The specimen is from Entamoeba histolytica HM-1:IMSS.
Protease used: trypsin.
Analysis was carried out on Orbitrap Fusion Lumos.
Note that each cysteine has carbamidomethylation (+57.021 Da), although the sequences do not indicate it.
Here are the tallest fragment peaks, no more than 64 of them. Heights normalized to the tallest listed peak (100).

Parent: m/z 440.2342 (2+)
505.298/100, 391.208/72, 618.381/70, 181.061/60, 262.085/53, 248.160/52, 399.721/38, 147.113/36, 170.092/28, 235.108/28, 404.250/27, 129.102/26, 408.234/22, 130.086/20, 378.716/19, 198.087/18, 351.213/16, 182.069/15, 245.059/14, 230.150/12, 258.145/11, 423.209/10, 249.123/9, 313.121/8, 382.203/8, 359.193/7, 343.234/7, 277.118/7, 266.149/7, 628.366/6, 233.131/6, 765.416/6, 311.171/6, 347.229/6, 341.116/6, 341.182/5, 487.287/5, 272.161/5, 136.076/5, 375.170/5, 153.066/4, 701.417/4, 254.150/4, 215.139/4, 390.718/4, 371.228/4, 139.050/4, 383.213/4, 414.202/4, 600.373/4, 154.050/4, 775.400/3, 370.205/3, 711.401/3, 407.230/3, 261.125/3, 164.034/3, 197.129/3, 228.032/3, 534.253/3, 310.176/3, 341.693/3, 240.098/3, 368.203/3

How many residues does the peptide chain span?
The peptide is 8 residues long.

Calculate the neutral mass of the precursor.
Computed: 878.454 Da. Method: (m/z − 1.00728) × 2.

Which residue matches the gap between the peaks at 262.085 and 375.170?
Here the gap is 113.085, a match for leucine or isoleucine (L/I) with its residue mass of 113.084.

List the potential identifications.
NM[Oxidation]ITGVTK
P(correct): 99%

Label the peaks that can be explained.
129.102 -> y1-H2O; 130.086 -> y1-NH3; 147.113 -> y1; 197.129 -> internal IT-H2O; 198.087 -> b2-CH4SO; 215.139 -> internal IT; 230.150 -> y2-H2O; 233.131 -> internal M[Oxidation]I-CO; 245.059 -> b2-NH3; 248.160 -> y2; 254.150 -> internal ITG-H2O; 258.145 -> internal TGV; 261.125 -> internal M[Oxidation]I; 262.085 -> b2; 272.161 -> internal ITG; 311.171 -> b3-CH4SO; 347.229 -> y3; 351.213 -> y7-CH4SO++; 359.193 -> internal TGVT; 371.228 -> internal ITGV; 375.170 -> b3; 383.213 -> y7++; 404.250 -> y4; 408.234 -> precursor-CH4SO++; 487.287 -> y5-H2O; 505.298 -> y5; 600.373 -> y6-H2O; 618.381 -> y6; 701.417 -> y7-CH4SO; 765.416 -> y7

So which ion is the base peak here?
m/z 505.298 is assigned as y5, that is, the last 5 residues (TGVTK), charge 1+.

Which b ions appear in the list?
b2 and b3.

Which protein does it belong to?
60S ribosomal protein L9, putative (EHI_126140, C4LVZ9), residues 87 to 94; it is shared, with other genes numbering 1.